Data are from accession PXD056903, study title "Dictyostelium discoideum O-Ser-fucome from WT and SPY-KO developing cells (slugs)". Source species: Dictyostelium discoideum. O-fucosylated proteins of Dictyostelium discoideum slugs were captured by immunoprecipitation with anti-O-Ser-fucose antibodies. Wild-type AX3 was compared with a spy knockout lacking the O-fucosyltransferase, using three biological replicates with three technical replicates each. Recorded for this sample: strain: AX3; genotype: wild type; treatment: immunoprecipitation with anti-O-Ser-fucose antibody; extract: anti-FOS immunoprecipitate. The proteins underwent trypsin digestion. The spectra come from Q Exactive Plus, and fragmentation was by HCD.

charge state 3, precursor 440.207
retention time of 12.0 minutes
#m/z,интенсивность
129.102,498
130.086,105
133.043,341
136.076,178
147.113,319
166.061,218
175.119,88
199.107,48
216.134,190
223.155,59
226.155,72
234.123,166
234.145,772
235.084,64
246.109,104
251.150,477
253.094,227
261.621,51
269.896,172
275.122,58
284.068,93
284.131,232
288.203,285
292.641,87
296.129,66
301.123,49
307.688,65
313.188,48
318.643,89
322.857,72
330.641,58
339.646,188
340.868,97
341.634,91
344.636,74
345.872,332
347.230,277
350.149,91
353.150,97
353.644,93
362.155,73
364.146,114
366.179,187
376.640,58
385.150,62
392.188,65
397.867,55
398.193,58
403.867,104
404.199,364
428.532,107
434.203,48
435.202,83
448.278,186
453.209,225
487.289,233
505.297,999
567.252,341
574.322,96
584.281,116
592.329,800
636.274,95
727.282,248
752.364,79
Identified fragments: y1-H2O = 129.102, y1-NH3 = 130.086, Imm-C(cam) = 133.043, y1 = 147.113, y2-H2O = 216.134, a2 = 223.155, y2 = 234.145, internal-SGT = 246.109, b2 = 251.150, internal-HD = 253.094, b5-H2O^2 = 275.122, b5^2 = 284.131, y3 = 347.230, b6^2 = 364.146, b3 = 366.179, prec-H2O^3 = 434.203, b4-H2O = 435.202, y4 = 448.278, b4 = 453.209, y5-H2O = 487.289, y5 = 505.297, b5 = 567.252, y6-H2O = 574.322, y6 = 592.329, b6 = 727.282, y7 = 752.364
Leading candidate: IHDSNC(cam)SGTLSK
Est. probability: 0.99
Alternatives: n/a
Bonds covered: 10 of 11 | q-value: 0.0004 | Protein: Calcium-binding protein P (cbpP, P35085)